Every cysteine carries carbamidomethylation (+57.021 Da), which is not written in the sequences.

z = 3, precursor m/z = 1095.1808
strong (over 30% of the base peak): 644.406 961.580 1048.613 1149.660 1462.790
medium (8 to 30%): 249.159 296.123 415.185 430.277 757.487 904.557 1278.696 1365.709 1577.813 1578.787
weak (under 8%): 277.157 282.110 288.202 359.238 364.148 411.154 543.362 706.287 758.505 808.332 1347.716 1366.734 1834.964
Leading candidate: LYSEEDASM(ox)DSLTTFDPSETSGFITIAAIR
Reliability: 99%
Runners-up: n/a
Formula: C142H219N33O54S; Explained intensity: 87%; Backbone bonds with an ion: 15 of 29; From protein: Argininosuccinate synthase (BJF96_g8571, A0A2J8D106); Residues: 368-397; Protein's organism: Verticillium dahliae; Precursor neutral mass: 3282.521 Da
Interpreted peaks: 249.16 a2, 277.16 b2, 288.20 y2, 359.24 y3, 364.15 internal TFD, 430.28 y4, 543.36 y5, 644.41 y6, 757.49 y7, 808.33 b7, 904.56 y8, 961.58 y9, 1048.61 y10, 1149.66 y11, 1278.70 y12, 1347.72 y13-H2O, 1462.79 y14, 1577.81 y15

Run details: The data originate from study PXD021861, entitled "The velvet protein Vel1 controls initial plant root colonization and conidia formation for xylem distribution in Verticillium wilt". Biological source: Verticillium dahliae JR2. Sample details: strain: JR2; material: mycelium; medium: potato dextrose medium; time: 72 h growth; extract: GFP-Trap affinity pull-down. Digestion: trypsin. What were the spectra measured on? Q Exactive HF. Note that fragments of known charge are reported as if singly charged.